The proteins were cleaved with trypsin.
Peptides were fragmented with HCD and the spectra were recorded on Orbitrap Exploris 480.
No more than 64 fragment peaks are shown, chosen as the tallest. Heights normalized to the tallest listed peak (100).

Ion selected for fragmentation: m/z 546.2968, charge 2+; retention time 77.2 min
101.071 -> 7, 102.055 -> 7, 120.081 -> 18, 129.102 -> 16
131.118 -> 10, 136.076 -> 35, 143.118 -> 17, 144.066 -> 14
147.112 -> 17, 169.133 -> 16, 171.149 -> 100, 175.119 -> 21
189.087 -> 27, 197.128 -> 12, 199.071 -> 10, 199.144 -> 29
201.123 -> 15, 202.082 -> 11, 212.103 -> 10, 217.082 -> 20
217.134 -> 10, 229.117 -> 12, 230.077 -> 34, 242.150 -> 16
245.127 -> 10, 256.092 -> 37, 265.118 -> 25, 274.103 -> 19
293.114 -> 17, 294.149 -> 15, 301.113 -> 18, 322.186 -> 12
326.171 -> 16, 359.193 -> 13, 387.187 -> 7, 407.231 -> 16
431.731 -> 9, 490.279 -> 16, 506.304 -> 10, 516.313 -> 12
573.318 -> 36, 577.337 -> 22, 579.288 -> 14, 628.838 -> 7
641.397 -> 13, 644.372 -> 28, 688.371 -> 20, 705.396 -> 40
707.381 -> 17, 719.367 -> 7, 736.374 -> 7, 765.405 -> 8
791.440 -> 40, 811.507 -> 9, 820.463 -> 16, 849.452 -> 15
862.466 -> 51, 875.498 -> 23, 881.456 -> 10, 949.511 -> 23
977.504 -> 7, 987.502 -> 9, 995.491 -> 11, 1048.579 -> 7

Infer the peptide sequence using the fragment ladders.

Precursor m/z 546.2968, charge 2+, neutral mass 1090.579 Da.

y series read C-terminus first; origin at water plus a proton (19.018):
y1 147.112: +128.094 = K
y2 294.149: +147.037 = M(+15.99)
y3 407.231: +113.082 = L/I
y4 506.304: +99.073 = V
y5 577.337: +71.033 = A
y6 705.396: +128.059 = Q
y8 875.498: +170.102 = a gap (could be A + V, or G + L/I, in either order)
How far from the last y ion to MH+? 216.09 = a gap (could be D + T, or E + S, in either order)

From the N-terminus, the b series, with one proton (1.007) as its origin:
b2 217.082: +216.075 = a gap (could be D + T, or E + S, in either order)
b3 274.103: +57.021 = G
b4 387.187: +113.084 = L/I

Sequence with mass gaps: [gap 216.075]GLQAVLM(ox)K. Mass does not tell L from I, so L stands for either.

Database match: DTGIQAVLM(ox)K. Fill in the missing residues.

- DT: calculated 216.075, observed 216.075
Its calculated mass is 1090.569 Da, and the precursor gives 1090.579.

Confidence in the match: 90%
Annotation: 705.396 y6 | 256.092 b3-H2O | 189.087 a2 | 875.498 y8 | 577.337 y5 | 217.082 b2 | 688.371 y6-NH3 | 274.103 b3 | 147.112 y1 | 129.102 y1-H2O | 407.231 y3 | 294.149 y2 | 359.193 a4 | 641.397 y6-CH4SO | 199.071 b2-H2O | 506.304 y4 | 811.507 y8-CH4SO | 387.187 b4 | 101.071 imm(Q)
Likely co-fragmented peptide: VVYEPVELKQEFR/3 at m/z 545.96, with 175.119 y1 | 199.144 b2 | 322.186 y2 | 579.288 y4 | 707.381 y5 | 820.463 y6 | 949.511 y7 | 1048.579 y8